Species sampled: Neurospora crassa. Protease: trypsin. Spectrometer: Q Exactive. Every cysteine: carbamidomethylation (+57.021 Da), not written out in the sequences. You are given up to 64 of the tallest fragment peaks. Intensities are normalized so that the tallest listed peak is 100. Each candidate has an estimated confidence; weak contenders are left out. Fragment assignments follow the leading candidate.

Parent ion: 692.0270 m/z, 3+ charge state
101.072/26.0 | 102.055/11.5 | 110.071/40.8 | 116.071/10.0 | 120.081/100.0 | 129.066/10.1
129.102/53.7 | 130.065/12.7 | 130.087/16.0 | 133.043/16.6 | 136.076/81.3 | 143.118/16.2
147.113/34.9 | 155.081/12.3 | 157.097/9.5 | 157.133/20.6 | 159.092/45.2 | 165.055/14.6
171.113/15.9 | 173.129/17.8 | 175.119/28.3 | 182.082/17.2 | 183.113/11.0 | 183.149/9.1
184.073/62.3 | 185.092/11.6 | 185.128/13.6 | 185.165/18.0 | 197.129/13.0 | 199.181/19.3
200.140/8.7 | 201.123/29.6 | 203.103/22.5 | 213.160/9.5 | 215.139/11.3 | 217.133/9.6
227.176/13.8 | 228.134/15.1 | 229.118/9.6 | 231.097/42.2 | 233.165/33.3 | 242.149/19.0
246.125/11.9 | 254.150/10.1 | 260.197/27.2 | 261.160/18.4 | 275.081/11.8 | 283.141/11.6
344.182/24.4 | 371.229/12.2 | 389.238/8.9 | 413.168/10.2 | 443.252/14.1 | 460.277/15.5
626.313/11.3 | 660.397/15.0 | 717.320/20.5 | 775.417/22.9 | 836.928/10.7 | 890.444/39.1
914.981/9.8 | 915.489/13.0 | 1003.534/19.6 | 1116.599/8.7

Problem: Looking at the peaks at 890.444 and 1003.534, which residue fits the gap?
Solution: The two peaks differ by 113.090; this matches leucine or isoleucine (L/I), residue mass 113.084.

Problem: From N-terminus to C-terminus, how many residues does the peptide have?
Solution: Number of residues: 18.

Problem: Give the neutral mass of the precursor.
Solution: (m/z − 1.00728) × 3 = 2073.059 Da.

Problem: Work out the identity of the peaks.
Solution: 101.07 imm Q, 102.06 imm E, 129.10 y1-H2O, 130.09 y1-NH3, 133.04 imm C(cam), 147.11 y1, 203.10 a2, 231.10 b2, 260.20 y2, 344.18 b3, 371.23 y3-H2O, 389.24 y3, 443.25 b4, 460.28 y4, 660.40 y6, 717.32 b6, 775.42 y7, 890.44 y8, 1003.53 y9, 1116.60 y10

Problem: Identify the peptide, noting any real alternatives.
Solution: TELVNCIQLLDDSLAELK
Confidence: almost certain